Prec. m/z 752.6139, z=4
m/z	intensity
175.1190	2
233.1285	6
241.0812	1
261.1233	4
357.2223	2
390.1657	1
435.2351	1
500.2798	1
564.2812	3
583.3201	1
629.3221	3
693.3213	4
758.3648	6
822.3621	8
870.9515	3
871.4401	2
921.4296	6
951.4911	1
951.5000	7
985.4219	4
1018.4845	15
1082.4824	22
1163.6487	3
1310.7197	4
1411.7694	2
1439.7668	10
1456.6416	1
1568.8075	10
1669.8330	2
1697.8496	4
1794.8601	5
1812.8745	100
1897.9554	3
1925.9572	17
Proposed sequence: LSRPERPDLVFEEEDLPYEEEIM[Oxidation]R (near certain)
Molecular formula: C131H203N33O46S; Calculated mass: 3006.4281 Da; Precursor mass error: -0.5 ppm; Bonds covered: 16 of 23; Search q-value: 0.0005; Organism: Homo sapiens
Peak assignments: y1 at 175.1190 | int PY-CO at 233.1285 | int PY at 261.1233 | b3 at 357.2223 | int PYE at 390.1657 | y3 at 435.2351 | y4-CH4SO at 500.2798 | y4 at 564.2812 | b5 at 583.3201 | y5-CH4SO at 629.3221 | y5 at 693.3213 | y6-CH4SO at 758.3648 | y6 at 822.3621 | y7-CH4SO at 921.4296 | b8 at 951.5000 | y7 at 985.4219 | y8-CH4SO at 1018.4845 | y8 at 1082.4824 | b10 at 1163.6487 | b11 at 1310.7197 | a12 at 1411.7694 | b12 at 1439.7668 | b13 at 1568.8075 | b14 at 1697.8496 | b15-H2O at 1794.8601 | b15 at 1812.8745 | a16 at 1897.9554 | b16 at 1925.9572

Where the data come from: Sample origin: Homo sapiens. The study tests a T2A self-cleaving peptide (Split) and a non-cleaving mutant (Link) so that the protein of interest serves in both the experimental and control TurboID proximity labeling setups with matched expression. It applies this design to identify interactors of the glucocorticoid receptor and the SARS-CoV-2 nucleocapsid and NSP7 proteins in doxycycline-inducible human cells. Digestion was done with trypsin. Spectrometer: Q Exactive HF. Charge deconvolution was applied to those fragments whose charge was readable.